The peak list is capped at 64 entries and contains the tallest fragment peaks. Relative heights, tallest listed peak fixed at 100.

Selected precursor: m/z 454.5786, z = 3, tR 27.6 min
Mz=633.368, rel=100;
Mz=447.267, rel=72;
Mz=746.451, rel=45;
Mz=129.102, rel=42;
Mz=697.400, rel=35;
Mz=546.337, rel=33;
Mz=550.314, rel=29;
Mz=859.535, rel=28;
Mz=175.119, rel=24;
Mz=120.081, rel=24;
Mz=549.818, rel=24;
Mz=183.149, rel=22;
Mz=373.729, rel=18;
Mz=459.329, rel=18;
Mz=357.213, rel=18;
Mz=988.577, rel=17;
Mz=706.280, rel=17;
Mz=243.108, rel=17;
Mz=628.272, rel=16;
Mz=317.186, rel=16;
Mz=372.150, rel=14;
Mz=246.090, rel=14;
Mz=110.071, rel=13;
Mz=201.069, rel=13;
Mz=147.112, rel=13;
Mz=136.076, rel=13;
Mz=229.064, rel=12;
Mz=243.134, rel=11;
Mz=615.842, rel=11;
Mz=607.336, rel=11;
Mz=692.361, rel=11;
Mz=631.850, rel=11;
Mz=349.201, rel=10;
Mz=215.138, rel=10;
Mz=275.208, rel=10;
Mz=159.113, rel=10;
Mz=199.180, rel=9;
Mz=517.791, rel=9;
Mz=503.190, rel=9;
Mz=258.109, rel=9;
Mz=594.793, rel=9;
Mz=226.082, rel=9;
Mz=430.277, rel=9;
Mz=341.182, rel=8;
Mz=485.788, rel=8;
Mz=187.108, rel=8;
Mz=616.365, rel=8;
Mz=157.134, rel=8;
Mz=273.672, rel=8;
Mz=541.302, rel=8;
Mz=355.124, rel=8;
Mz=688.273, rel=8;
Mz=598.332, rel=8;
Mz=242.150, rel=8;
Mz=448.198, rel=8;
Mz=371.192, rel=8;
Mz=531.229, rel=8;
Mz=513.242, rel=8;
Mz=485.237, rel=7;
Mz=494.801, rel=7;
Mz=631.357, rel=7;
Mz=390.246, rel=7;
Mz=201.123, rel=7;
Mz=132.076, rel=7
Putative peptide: MNQELLSVGSKR
Certainty: 99%
Could also be: n/a
Modifications: none; Theoretical neutral mass: 1360.7133 Da; Residues the ladder does not order: S10-K11
Assignments:
175.119  y1
390.246  y3
447.267  y4
546.337  y5
273.672  y5^2+
633.368  y6
317.186  y6^2+
746.451  y7
373.729  y7^2+
859.535  y8
988.577  y9
615.842  y11^2+
246.090  b2
503.190  b4
485.788  y9-H2O^2+
549.818  y10-H2O^2+
550.314  y10-NH3^2+
607.336  y11-NH3^2+
229.064  b2-NH3
159.113  int(SV-CO)
187.108  int(SV)
201.123  int(LS)
215.138  int(EL-CO)
243.108  int(NQ)
243.134  int(EL)
258.109  int(QE)
357.213  int(LSVG)
371.192  int(QEL)
372.150  int(NQE)
485.237  int(NQEL)

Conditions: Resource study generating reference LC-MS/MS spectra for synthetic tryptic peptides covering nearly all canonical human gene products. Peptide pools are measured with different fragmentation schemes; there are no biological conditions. Experimental condition: run type: standard. Fragmentation method: HCD. The sample consists of synthetic peptides.